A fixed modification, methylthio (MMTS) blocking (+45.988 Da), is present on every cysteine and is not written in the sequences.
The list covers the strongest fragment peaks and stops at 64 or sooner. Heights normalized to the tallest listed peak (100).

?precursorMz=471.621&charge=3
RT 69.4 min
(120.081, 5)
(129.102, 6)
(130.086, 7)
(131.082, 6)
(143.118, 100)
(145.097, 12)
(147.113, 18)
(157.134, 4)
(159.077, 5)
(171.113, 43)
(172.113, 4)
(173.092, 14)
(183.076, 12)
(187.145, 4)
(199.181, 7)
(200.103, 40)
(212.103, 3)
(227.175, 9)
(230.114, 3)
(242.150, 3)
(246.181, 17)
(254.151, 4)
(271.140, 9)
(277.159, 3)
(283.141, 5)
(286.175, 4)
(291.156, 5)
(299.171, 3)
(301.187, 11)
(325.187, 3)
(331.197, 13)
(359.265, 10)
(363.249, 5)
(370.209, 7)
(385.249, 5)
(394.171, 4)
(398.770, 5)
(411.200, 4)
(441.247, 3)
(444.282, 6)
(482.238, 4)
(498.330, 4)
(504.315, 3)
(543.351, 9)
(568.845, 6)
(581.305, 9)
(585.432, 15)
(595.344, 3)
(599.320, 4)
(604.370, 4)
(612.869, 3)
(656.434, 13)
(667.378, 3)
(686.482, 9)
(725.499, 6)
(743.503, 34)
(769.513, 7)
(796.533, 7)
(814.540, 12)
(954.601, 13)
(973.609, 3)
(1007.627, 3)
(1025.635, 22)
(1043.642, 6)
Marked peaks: 147.113 y1+ | 246.181 y2+ | 359.265 y3+ | 585.432 y5+ | 686.482 y6+ | 743.503 y7+ | 814.540 y8+ | 1043.642 y11+ | 171.113 b2+ | 242.150 b3+ | 370.209 b4+ | 441.247 b5+ | 599.320 b7+ | 129.102 y1-H2O+ | 130.086 y1-NH3+ | 725.499 y7-H2O+ | 363.249 y7-H2O++ | 796.533 y8-H2O+ | 398.770 y8-H2O++ | 954.601 y10-H2O+ | 1025.635 y11-H2O+ | 612.869 y13-H2O++ | 581.305 b7-H2O+ | 143.118 a2+ | 131.082 int GT-CO | 145.097 int TA-CO | 159.077 int GT | 173.092 int TA | 199.181 int LL-CO | 200.103 int AQ | 212.103 int AGT-H2O | 227.175 int LL | 230.114 int AGT | 271.140 int AQA | 299.171 int VAQ
Ranking: {"AVAQAGTAGTLLIVK": 0.99}
Theoretical neutral mass: 1411.8399 Da
Share of listed intensity explained: 75%
Backbone bonds with an ion: 11 of 14
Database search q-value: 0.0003
Source protein: Triokinase/FMN cyclase (Tkfc, Q4KLZ6)
Protein positions: 95-109

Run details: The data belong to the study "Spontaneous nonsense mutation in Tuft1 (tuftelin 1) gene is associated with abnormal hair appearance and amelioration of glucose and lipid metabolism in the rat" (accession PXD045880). Sample source (organism): Rattus norvegicus. Conditions of this sample: strain: BXH6 recombinant inbred; material: liver; genotype: Tuft1 nonsense mutant. The protease used was trypsin. Recorded with HCD fragmentation (instrument: Orbitrap Exploris 480).